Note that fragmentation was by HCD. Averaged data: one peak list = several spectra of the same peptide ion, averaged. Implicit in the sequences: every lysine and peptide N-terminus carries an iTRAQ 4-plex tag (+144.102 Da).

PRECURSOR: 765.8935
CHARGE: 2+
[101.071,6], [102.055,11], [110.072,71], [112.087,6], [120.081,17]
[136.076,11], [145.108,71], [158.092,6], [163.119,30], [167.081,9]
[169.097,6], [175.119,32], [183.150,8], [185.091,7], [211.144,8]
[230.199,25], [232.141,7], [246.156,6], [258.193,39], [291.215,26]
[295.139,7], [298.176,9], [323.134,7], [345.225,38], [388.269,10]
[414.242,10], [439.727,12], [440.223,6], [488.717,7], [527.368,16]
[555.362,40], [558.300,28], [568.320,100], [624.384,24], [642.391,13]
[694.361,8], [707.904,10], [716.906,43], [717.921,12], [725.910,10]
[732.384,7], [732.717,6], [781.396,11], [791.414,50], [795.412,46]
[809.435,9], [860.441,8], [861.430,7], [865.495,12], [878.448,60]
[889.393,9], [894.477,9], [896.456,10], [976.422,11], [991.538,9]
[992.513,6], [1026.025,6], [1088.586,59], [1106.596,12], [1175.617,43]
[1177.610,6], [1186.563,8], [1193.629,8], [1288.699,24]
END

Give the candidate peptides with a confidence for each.
LSPLSPGS[+79.9663]PGPAAR
Reliability: 99%

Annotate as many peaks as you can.
568.32: y6, 145.11: cleaved tag, 878.45: y10-H3PO4, 1088.59: y12-H3PO4, 791.41: y9-H3PO4, 716.91: prec-H3PO4++, 1175.62: y13-H3PO4, 555.36: b4, 258.19: b1, 345.23: b2, 175.12: y1, 230.20: a1, 624.38: b5-H2O, 527.37: a4, 642.39: b5, 865.50: b8-H3PO4, 439.73: y10-H3PO4++, 976.42: y10, 414.24: y4, 991.54: y11-H3PO4, 889.39: y9, 298.18: internal SPL, 167.08: internal SP-H2O, 1186.56: y12, 183.15: internal PL-CO, 694.36: y8-H3PO4, 211.14: internal PL, 488.72: y10++, 185.09: internal SP, 440.22: y10-H3PO4++ isotope, 158.09: y1-NH3, 169.10: internal PA, 112.09: immonium R-NH3, 246.16: y2

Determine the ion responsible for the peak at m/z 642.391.
m/z 642.391 corresponds to b5, i.e. the first 5 residues (LSPLS), charge 1+.

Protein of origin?
Zinc finger protein AEBP2 (Aebp2, Q9Z248), residues 17 to 30.